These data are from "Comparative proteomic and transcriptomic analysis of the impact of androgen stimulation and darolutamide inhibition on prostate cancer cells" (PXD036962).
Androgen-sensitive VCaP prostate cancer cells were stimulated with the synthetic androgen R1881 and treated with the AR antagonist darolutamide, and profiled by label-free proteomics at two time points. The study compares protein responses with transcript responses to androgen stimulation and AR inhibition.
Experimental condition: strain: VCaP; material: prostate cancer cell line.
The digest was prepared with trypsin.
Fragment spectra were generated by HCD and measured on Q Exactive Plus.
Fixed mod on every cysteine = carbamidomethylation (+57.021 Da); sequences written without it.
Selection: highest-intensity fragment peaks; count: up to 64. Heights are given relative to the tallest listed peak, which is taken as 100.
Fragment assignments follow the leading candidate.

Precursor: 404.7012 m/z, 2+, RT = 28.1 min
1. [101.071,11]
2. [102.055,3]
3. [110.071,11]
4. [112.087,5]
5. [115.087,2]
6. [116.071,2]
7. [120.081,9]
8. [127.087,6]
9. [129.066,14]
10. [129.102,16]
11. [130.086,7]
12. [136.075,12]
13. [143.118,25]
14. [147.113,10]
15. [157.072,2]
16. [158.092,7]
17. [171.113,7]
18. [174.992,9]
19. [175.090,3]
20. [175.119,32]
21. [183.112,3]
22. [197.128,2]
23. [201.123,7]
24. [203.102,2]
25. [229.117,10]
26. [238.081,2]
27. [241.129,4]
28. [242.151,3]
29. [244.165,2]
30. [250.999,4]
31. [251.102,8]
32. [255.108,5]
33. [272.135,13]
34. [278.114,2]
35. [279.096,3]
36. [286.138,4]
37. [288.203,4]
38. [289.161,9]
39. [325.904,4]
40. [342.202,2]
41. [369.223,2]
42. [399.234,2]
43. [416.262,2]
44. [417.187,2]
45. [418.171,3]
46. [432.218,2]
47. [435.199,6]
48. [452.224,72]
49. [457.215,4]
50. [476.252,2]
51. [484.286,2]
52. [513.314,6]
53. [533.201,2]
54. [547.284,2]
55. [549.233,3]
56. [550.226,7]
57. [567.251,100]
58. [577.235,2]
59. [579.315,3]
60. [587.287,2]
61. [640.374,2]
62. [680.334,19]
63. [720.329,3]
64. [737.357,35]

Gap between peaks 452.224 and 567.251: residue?
The gap is 115.027, which matches aspartate (D), residue mass 115.027.

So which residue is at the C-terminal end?
Arginine (R).

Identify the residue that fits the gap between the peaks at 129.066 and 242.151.
That is a gap of 113.085, so it matches leucine or isoleucine (L/I) (residue mass 113.084).

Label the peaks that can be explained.
y1 +R 175.119; y2 +N 289.161; y3 +Y 452.224; y4 +D 567.251; y5 +L 680.334; y6 +G 737.357; b2 +AG 129.066; b3 +L 242.151; y1-NH3 158.092; y2-NH3 272.135; y3-NH3 435.199; y4-NH3 550.226; y6-NH3 720.329; a2 101.071; int. GL-CO 143.118; int. GL 171.113; int. LD-CO 201.123; int. LD 229.117; int. DY-CO 251.102; int. YN 278.114; int. DY 279.096; int. GLD 286.138; Imm-R-NH3 112.087; Imm-Y 136.075

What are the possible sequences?
AGLDYNR
Confidence in the match: confident

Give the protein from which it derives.
Nesprin-2 (SYNE2, Q8WXH0), residues 4630 to 4636.

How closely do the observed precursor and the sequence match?
The error is +0.4 ppm relative to the theoretical m/z of 404.7010.

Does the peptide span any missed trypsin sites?
No, none.